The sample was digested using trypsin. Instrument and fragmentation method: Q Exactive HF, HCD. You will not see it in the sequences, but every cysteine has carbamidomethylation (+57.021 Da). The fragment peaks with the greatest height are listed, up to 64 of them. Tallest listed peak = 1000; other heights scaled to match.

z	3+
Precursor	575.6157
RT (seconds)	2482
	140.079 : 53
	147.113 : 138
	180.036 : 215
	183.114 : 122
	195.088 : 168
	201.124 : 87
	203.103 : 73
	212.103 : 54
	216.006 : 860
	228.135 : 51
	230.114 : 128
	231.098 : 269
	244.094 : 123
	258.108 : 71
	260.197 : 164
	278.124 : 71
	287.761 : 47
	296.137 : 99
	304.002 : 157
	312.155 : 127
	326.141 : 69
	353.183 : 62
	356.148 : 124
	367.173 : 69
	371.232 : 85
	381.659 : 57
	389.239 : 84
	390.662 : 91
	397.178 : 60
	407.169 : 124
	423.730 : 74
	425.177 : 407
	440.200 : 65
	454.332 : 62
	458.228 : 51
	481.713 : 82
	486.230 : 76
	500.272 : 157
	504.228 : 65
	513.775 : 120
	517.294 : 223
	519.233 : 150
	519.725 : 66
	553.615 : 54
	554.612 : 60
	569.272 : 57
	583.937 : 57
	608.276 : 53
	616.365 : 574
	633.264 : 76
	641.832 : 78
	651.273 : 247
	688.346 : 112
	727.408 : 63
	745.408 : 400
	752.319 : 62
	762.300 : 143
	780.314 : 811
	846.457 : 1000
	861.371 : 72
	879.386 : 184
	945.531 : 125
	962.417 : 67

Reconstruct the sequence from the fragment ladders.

The precursor has m/z 575.6157 and charge 3+, which gives a neutral mass of 1723.825 Da.

Stepping through the y ions from the C-terminus, beginning from water plus a proton (19.018):
y1 147.113: +128.095 = K
y2 260.197: +113.084 = L/I
y3 389.239: +129.042 = E
y4 517.294: +128.055 = Q
y5 616.365: +99.071 = V
y6 745.408: +129.043 = E
y7 846.457: +101.049 = T
y8 945.531: +99.074 = V
Step from the last y ion to MH+: 779.30 = unidentified residues

Reading from the N-terminal end, the b series starts at a proton (1.007):
b2 195.088: +194.081 = a gap, perhaps G + H
b3 296.137: +101.049 = T
b4 425.177: +129.040 = E
b6 651.273: +226.096 = a gap, perhaps E + P
b7 780.314: +129.041 = E
b8 879.386: +99.072 = V

Partial sequence: <gap 194.081>TE<gap 226.096>EVTEVQELK. Any L could be I.

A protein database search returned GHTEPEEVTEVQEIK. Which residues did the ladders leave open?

194.081 = GH (calculated 194.080)
226.096 = PE (calculated 226.095)
The peptide's calculated mass is 1723.826 Da.

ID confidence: firm
Ion assignments:
147.113,y_1+
260.197,y_2+
389.239,y_3+
517.294,y_4+
616.365,y_5+
745.408,y_6+
846.457,y_7+
423.730,y_7++
945.531,y_8+
195.088,b_2+
296.137,b_3+
425.177,b_4+
651.273,b_6+
326.141,b_6++
780.314,b_7+
390.662,b_7++
879.386,b_8+
440.200,b_8++
371.232,y_3-H2O+
500.272,y_4-NH3+
727.408,y_6-H2O+
641.832,y_11-H2O++
278.124,b_3-H2O+
407.169,b_4-H2O+
504.228,b_5-H2O+
633.264,b_6-H2O+
762.300,b_7-H2O+
381.659,b_7-H2O++
861.371,b_8-H2O+
962.417,b_9-H2O+
481.713,b_9-H2O++
752.319,a_7+
183.114,internal VT-H2O
201.124,internal VT
203.103,internal TE-CO
228.135,internal VQ
230.114,internal QE-CO
231.098,internal TE
258.108,internal QE
356.148,internal EPE
458.228,internal TEVQ